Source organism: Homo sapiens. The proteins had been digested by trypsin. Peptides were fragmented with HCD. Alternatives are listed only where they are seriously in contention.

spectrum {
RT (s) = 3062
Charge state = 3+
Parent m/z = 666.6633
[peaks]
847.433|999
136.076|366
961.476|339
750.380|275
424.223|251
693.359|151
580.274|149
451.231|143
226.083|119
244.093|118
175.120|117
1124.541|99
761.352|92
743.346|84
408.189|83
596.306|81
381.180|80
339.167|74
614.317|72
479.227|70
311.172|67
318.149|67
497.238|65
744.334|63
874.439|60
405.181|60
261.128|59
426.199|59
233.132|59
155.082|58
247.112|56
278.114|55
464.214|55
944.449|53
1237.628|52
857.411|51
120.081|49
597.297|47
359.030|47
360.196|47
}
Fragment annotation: 175.120 [y1 +R], 451.231 [y3 +FE], 580.274 [y4 +E], 693.359 [y5 +L], 750.380 [y6 +G], 847.433 [y7 +P], 424.223 [y7^2+], 961.476 [y8 +N], 1124.541 [y9 +Y], 1237.628 [y10 +L], 244.093 [b2 +EN], 614.317 [b6], 761.352 [b7 +M[Oxidation]], 874.439 [b8 +L], 944.449 [y8-17], 226.083 [b2-18], 339.167 [b3-18], 426.199 [b4-18], 497.238 [b5-18], 596.306 [b6-18], 743.346 [b7-18], 857.411 [b8-17], 155.082 [int. PG], 233.132 [int. M[Oxidation]L-28], 247.112 [int. VM[Oxidation]], 261.128 [int. M[Oxidation]L], 278.114 [int. YN], 318.149 [int. AVM[Oxidation]], 360.196 [int. VM[Oxidation]L], 405.181 [int. SAVM[Oxidation]], 120.081 [F immonium], 136.076 [Y immonium]
Peptide call: ENLSAVM[Oxidation]LYNPGLEFER (near certain, 99%)
Mods: oxidation on M7
Formula: C88H136N22O29S
Calculated mass: 1996.9564 Da
Error: +5.8 ppm
Backbone bonds with an ion: 11 of 16
Protein match: Kinesin-like protein KIF16B (KIF16B, Q96L93)
Location: 584-600
Measured neutral mass: 1996.968 Da